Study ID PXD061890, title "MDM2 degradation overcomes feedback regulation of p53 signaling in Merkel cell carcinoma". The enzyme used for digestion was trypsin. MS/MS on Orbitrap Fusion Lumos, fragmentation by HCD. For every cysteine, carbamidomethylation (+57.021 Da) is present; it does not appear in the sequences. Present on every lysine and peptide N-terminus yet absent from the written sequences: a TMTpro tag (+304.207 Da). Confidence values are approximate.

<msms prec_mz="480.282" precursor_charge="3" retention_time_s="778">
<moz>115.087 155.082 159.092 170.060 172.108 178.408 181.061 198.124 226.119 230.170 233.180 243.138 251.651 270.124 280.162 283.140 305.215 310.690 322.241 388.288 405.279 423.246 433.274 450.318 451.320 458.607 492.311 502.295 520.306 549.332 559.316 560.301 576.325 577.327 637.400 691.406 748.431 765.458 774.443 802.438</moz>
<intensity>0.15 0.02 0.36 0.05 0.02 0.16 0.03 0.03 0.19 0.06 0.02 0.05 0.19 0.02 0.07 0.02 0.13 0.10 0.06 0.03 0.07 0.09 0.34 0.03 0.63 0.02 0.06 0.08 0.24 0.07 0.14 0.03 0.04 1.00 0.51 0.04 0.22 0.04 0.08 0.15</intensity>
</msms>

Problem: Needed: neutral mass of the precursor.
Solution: M = (m/z − 1.00728) × 3 = 1437.824 Da.

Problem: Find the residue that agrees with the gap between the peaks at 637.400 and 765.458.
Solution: The separation is 128.058, consistent with glutamine (Q) at residue mass 128.059.

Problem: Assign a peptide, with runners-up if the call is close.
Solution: QSGPQWK - 0.99

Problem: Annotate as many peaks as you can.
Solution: 155.08 int GP, 159.09 imm W, 198.12 int PQ-CO, 226.12 int PQ, 283.14 int GPQ, 305.22 intact tag, 310.69 y2-NH3^2+, 405.28 a1, 423.25 y4-NH3^2+, 433.27 b1, 451.32 y1, 492.31 a2, 502.30 b2-H2O, 520.31 b2, 549.33 a3, 559.32 b3-H2O, 560.30 b3-NH3, 577.33 b3, 637.40 y2, 748.43 y3-NH3, 765.46 y3, 774.44 a5, 802.44 b5

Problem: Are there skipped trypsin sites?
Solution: Count: 0.

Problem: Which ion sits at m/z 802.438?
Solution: What appears at m/z 802.438 is b5, namely the first 5 residues (QSGPQ), charge 1+.

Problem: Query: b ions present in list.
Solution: b1, b2, b3 and b5.